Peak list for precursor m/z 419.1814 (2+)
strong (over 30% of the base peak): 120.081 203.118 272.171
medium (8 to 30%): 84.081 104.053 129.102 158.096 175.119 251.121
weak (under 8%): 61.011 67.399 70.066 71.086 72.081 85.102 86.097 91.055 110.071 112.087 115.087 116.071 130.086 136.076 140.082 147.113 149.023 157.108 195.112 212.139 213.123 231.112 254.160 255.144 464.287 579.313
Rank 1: FMGDDPR
Reliability: 80%
Measured neutral mass: 836.348 Da
Fragment assignments: 175.12 = y1 +R, 272.17 = y2 +P, 157.11 = y1-18, 254.16 = y2-18, 255.14 = y2-17, 251.12 = a2, 70.07 = imm(P), 104.05 = imm(M), 112.09 = imm(R-17), 120.08 = imm(F)

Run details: The material is from Priestia megaterium NBRC 15308 = ATCC 14581. Digestion protease: trypsin. Spectra were acquired on Q Exactive.